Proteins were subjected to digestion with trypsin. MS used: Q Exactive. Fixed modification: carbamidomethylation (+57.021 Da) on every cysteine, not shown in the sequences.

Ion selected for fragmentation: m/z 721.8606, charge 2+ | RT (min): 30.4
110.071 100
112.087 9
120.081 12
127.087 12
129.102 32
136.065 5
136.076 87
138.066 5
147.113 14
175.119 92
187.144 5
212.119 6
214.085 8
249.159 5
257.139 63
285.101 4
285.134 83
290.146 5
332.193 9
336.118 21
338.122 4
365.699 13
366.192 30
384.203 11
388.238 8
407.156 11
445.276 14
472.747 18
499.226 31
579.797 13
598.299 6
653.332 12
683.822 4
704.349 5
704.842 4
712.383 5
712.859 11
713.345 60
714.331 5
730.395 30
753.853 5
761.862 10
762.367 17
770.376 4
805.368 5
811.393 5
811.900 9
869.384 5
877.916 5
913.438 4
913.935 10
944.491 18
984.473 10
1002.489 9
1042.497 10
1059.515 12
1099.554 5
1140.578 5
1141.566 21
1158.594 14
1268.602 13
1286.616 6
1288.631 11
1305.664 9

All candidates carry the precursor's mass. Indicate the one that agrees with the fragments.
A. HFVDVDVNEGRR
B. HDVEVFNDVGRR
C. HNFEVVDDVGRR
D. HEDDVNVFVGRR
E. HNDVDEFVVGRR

Choice A (HFVDVDVNEGRR).

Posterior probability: 0.99
Interpreted peaks:
175.119: y1
388.238: y3
730.395: y6
365.699: y6++
944.491: y8
472.747: y8++
1059.515: y9
1158.594: y10
579.797: y10++
1305.664: y11
653.332: y11++
285.134: b2
384.203: b3
499.226: b4
598.299: b5
1268.602: b11
712.383: y6-H2O
1042.497: y9-NH3
1140.578: y10-H2O
1141.566: y10-NH3
1288.631: y11-NH3
366.192: b3-H2O
257.139: a2
712.859: parent-H2O++
713.345: parent-NH3++
110.071: imm H
112.087: imm R-NH3
120.081: imm F